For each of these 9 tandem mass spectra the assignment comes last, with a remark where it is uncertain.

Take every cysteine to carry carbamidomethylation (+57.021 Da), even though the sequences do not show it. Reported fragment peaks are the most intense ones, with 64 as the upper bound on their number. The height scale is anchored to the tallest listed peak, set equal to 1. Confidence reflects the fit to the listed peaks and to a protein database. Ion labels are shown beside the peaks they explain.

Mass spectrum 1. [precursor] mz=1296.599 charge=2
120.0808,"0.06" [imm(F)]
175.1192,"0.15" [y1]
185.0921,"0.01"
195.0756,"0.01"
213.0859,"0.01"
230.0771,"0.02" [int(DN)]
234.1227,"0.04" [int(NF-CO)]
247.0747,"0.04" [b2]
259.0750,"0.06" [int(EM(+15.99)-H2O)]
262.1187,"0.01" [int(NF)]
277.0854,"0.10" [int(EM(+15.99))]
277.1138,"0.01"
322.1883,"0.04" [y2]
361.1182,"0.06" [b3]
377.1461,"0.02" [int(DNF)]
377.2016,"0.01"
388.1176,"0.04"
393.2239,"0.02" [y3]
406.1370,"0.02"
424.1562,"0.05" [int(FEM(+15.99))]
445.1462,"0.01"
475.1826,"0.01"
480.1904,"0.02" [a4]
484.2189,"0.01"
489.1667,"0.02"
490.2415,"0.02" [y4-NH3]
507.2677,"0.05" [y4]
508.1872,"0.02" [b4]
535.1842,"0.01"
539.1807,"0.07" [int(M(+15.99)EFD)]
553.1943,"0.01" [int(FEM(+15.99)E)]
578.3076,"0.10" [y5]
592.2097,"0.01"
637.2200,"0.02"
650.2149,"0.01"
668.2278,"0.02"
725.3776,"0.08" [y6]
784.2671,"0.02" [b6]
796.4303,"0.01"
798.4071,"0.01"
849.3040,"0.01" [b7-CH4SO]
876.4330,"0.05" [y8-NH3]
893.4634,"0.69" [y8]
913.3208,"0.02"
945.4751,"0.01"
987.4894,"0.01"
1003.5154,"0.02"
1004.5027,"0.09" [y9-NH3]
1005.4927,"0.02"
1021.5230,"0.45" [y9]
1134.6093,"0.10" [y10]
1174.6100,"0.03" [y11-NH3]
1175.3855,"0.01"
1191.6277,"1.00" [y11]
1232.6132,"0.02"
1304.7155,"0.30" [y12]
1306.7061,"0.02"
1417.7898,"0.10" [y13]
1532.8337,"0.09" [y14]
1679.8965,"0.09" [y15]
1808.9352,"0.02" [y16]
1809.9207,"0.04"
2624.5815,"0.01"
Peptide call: MDNFEM(+15.99)EFDLIGIQPAFANAFR 0.99

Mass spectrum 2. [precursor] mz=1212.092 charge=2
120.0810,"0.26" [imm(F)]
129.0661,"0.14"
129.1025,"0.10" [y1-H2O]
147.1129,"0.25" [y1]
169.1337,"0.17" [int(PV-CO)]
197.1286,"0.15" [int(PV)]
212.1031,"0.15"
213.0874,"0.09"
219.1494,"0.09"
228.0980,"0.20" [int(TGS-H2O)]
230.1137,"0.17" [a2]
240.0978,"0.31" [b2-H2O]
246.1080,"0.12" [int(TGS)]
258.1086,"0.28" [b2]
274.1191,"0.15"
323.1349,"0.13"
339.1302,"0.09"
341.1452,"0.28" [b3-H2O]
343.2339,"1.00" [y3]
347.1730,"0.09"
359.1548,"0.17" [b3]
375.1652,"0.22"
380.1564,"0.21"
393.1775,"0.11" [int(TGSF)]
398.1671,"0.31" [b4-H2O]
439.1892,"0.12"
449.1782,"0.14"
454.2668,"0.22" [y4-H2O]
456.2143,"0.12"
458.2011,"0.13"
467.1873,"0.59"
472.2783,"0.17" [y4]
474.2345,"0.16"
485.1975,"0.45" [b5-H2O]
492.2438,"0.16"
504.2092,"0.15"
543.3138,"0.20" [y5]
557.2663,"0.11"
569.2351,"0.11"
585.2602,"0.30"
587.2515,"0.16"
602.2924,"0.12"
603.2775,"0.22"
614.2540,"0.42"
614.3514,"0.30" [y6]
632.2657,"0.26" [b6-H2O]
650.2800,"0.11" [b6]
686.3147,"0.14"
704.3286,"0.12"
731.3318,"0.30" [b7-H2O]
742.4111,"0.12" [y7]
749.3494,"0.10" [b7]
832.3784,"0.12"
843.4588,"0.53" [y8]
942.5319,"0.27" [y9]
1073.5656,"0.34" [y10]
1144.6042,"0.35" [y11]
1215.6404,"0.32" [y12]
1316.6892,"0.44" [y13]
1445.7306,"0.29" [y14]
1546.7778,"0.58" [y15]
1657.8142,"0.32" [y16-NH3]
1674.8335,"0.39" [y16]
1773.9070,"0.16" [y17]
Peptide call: EQTGSFVQTETAAMVTQAAEPVK 0.99

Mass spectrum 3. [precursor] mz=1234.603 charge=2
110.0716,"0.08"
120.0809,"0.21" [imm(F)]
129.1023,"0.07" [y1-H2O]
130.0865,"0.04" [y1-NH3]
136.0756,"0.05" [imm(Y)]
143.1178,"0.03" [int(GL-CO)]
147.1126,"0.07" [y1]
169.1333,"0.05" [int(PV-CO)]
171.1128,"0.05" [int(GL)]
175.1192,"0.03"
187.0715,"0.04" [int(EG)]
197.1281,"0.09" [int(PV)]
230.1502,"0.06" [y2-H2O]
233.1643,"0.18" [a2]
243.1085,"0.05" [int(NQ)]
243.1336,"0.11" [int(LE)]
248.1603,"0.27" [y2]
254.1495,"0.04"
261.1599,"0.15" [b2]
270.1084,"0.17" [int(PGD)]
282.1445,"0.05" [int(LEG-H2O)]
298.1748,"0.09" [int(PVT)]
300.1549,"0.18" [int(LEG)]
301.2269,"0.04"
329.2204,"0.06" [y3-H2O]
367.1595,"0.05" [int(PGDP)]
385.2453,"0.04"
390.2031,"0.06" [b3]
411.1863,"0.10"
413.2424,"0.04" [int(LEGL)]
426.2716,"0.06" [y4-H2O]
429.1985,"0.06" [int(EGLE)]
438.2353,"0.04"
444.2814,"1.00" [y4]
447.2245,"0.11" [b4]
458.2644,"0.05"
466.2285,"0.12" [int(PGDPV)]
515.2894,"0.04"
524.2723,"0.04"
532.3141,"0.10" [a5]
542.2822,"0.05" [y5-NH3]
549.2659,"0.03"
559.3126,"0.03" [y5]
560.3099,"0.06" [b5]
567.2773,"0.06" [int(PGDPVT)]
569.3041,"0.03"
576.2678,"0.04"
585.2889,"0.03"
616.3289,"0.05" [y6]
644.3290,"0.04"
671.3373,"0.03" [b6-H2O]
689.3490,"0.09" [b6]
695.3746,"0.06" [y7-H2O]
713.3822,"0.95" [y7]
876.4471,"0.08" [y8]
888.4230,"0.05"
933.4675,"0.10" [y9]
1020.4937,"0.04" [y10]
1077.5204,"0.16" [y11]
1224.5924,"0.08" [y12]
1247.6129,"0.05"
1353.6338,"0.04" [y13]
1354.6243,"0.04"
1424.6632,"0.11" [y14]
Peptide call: FLEGLELNQAEFGSGYPGDPVTK 0.99

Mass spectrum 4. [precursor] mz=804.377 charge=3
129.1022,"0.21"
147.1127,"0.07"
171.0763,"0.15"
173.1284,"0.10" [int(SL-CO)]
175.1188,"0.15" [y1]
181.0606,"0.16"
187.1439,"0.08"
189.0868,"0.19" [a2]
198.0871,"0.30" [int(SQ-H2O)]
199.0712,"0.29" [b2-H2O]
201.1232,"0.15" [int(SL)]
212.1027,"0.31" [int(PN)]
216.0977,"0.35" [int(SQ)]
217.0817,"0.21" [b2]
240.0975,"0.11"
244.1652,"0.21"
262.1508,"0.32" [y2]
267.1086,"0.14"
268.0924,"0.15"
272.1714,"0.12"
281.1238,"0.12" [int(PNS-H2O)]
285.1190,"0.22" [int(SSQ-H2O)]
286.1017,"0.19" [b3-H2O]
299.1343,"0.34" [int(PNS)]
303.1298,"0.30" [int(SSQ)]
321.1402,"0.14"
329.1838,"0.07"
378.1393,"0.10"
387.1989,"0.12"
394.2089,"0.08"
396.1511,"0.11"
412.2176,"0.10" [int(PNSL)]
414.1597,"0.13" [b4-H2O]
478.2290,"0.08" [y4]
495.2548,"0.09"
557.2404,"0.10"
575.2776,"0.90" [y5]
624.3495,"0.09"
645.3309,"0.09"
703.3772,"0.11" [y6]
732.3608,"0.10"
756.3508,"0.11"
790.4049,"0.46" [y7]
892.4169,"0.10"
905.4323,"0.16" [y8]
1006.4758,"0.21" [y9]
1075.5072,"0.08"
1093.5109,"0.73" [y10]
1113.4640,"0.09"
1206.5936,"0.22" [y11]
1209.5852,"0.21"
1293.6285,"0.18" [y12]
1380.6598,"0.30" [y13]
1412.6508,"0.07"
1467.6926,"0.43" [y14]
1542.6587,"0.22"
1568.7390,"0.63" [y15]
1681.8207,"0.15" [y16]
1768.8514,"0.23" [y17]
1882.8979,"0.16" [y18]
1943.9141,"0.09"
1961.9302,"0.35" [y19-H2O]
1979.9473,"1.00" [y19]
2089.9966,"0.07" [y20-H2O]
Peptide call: ESSQPNSLTSSSISTDSKPSESR 0.99

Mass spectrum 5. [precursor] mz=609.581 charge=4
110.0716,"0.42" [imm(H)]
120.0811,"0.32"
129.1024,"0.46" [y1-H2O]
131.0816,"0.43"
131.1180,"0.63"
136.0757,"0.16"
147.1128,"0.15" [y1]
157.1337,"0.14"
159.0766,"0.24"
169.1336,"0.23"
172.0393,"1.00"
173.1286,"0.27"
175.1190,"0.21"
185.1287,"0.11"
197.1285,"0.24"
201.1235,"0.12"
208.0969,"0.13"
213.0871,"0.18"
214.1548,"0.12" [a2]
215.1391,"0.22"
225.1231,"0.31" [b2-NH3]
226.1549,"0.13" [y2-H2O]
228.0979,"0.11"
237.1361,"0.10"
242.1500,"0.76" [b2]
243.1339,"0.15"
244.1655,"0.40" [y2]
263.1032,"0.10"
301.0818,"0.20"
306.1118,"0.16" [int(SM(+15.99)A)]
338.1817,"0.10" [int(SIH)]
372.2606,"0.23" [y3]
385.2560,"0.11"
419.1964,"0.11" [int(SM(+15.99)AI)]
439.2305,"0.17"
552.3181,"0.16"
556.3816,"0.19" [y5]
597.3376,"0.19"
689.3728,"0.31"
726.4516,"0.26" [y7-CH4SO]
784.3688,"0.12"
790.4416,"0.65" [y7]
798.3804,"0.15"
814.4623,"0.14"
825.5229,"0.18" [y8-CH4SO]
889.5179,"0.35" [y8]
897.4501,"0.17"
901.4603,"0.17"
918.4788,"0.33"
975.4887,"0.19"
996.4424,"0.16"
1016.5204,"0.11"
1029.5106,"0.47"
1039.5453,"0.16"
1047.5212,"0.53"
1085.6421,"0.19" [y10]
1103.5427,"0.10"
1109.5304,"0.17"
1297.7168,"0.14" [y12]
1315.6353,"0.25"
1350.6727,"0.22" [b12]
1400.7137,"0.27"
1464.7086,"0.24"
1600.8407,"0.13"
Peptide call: LQLAM(+15.99)ESIHVPDPVVSM(+15.99)AIKPK 0.75; else LQLSMESIHVPDPVVSMSIKPK 0.15
Different peptides fit this precursor.

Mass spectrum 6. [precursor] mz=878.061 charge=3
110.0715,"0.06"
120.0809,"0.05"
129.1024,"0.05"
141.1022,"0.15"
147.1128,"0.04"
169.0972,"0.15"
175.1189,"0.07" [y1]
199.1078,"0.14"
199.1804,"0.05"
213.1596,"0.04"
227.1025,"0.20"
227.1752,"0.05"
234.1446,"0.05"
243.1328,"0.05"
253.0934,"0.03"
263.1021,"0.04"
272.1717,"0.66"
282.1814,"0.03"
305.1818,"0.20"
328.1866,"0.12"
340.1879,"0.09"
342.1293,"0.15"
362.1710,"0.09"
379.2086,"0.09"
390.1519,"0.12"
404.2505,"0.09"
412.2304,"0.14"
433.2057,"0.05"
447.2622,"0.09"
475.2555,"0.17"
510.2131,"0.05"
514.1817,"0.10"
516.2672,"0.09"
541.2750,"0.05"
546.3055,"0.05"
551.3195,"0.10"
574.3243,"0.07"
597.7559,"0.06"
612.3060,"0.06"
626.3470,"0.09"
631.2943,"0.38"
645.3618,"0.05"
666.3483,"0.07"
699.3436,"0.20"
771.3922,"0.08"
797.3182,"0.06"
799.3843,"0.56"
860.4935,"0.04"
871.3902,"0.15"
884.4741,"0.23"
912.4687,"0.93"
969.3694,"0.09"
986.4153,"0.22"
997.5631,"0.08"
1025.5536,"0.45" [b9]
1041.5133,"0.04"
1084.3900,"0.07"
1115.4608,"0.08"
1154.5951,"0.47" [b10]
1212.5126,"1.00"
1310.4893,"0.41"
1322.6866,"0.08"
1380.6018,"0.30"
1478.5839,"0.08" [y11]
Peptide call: DAIQAILWNEEDGM(+15.99)WYDYDIR 0.60; else anything else 0.40

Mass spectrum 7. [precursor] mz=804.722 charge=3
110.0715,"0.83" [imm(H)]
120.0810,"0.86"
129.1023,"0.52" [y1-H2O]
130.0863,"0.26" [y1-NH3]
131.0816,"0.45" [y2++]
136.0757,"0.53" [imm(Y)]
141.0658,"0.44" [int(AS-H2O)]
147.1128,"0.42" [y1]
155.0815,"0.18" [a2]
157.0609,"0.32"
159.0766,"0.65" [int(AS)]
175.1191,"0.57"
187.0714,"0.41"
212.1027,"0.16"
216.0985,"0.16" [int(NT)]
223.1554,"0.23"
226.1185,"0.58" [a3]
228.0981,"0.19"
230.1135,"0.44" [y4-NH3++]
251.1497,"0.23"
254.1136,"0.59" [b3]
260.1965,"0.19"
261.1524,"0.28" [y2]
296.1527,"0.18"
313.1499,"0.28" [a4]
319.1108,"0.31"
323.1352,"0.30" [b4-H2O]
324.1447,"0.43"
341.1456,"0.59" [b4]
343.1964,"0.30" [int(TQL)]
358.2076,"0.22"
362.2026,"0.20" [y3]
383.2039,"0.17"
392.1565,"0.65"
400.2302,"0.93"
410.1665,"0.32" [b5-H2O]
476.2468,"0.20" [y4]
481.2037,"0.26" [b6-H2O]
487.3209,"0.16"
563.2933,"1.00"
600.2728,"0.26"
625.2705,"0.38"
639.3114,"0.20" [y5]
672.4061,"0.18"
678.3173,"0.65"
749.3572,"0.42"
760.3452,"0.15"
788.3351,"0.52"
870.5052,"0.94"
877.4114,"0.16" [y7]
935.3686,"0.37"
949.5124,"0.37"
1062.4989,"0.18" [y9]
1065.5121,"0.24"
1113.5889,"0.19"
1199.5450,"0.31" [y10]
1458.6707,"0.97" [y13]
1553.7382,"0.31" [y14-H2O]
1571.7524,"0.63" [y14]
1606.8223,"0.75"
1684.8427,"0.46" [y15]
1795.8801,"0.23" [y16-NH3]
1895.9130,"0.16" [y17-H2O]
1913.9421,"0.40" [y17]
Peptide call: (-17.03)-QAASSATQLITSAHNATHYNTNK 0.99

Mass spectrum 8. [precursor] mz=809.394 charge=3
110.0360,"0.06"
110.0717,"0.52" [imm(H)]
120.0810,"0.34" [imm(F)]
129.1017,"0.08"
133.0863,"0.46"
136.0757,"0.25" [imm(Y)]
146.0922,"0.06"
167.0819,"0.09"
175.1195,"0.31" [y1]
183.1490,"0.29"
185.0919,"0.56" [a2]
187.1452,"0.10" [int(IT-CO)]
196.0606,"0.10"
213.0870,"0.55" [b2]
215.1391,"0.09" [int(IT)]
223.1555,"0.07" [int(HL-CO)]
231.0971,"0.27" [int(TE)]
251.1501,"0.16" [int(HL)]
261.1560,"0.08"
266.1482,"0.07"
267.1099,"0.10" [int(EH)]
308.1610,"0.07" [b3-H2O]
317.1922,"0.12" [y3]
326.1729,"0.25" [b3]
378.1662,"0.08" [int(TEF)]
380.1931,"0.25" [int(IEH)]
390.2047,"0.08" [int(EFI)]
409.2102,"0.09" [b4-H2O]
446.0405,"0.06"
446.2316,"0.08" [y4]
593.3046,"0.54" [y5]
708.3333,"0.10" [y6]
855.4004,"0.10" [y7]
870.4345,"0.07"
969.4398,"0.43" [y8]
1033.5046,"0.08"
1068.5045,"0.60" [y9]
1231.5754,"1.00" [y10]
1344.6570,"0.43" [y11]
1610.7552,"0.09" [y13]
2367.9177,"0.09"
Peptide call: DPITEFIEHLYVNFDFEAAR 0.99

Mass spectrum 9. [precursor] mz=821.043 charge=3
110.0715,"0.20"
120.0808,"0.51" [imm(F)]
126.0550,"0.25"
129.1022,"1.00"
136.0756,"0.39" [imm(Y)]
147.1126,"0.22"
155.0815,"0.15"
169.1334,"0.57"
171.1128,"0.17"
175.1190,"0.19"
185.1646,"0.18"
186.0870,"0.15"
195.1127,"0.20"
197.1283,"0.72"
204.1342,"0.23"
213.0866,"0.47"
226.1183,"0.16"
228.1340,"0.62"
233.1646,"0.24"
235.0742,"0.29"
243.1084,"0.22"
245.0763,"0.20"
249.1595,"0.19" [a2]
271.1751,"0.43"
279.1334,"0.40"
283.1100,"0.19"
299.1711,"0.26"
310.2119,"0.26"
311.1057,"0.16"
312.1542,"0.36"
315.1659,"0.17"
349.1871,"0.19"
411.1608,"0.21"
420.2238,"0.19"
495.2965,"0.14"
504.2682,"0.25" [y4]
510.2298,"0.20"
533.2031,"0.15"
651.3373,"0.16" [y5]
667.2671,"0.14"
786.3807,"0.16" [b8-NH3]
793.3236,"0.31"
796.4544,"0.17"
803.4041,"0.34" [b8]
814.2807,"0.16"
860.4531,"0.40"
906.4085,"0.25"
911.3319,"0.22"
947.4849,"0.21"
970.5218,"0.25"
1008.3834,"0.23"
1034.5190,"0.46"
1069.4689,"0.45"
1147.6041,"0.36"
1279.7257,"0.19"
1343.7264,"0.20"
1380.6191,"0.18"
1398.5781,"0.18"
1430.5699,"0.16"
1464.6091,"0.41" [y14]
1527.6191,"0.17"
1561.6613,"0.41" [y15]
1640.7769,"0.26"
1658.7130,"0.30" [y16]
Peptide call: LYQGQGGVPPPGAGGDDEDFKDEL 0.60; else anything else 0.40

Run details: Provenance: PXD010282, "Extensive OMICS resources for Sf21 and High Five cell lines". Species in the dataset: Spodoptera frugiperda and Trichoplusia ni. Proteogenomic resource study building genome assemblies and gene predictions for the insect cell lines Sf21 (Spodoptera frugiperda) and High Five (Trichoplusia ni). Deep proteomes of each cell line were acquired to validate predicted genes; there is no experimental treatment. For digestion, trypsin was used. Peaks come from MaxQuant's processed lists, in which most multiply charged fragments are given as 1+.